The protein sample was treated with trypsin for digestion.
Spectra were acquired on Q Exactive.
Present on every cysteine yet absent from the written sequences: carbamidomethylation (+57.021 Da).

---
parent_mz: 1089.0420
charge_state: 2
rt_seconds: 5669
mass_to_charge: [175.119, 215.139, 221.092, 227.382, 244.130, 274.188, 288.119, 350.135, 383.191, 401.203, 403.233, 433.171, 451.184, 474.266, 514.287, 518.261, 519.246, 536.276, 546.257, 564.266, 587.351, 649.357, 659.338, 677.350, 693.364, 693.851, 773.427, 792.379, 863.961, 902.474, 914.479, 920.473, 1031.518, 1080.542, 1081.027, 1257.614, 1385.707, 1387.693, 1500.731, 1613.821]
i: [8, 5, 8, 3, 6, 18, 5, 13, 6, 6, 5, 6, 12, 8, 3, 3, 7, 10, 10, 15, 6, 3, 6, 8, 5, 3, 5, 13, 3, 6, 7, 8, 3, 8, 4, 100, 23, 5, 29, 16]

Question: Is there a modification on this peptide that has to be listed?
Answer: Nope.

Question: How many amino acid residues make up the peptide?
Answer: The peptide has 18 residues.

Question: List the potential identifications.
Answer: YGETLLDKPEEEWLAEVR
Certainty: 99%

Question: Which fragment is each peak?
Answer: 175.119 -> y1, 274.188 -> y2, 403.233 -> y3, 474.266 -> y4, 587.351 -> y5, 773.427 -> y6, 902.474 -> y7, 1031.518 -> y8, 1257.614 -> y10, 1385.707 -> y11, 693.364 -> y11(2+), 1500.731 -> y12, 1613.821 -> y13, 863.961 -> y14(2+), 914.479 -> y15(2+), 221.092 -> b2, 350.135 -> b3, 451.184 -> b4, 564.266 -> b5, 677.350 -> b6, 792.379 -> b7, 920.473 -> b8, 433.171 -> b4-18, 546.257 -> b5-18, 659.338 -> b6-18, 536.276 -> a5, 649.357 -> a6, 215.139 -> internal-TL, 244.130 -> internal-DK, 288.119 -> internal-GET, 401.203 -> internal-GETL

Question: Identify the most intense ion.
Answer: Identity of m/z 1257.614: y10 - the last 10 residues (PEEEWLAEVR), charge 1+.

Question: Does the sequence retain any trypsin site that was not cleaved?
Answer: No missed cleavages.

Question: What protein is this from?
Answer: Arginine--tRNA ligase (argS, A1B373), residues 217 to 234.

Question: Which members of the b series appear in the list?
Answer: b2, b3, b4, b5, b6, b7 and b8.